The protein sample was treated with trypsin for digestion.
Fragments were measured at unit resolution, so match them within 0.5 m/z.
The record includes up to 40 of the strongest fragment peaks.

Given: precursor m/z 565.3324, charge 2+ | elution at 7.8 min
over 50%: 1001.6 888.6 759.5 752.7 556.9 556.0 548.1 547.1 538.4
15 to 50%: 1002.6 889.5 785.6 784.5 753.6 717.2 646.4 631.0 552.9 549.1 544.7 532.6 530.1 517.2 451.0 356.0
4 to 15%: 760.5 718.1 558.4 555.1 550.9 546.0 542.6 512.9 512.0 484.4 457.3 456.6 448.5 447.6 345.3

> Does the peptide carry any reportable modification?
None.

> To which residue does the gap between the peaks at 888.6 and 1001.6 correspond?
The gap is 113.0, which matches leucine or isoleucine (L/I), residue mass 113.1.

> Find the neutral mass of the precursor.
1128.650 Da, obtained as 2 × (m/z − 1.00728).

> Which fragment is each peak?
y3 = 345.3 | b4 = 484.4 | p-H2O^2 = 556.0 | y6 = 646.4 | y7 = 759.5 | y7 M+1 = 760.5 | y8 = 888.6 | y8 M+1 = 889.5 | y9 = 1001.6 | y9 M+1 = 1002.6

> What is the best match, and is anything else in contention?
KLELEATVAR - confident, 99%

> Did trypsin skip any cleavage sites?
Total missed: 1 (after K1).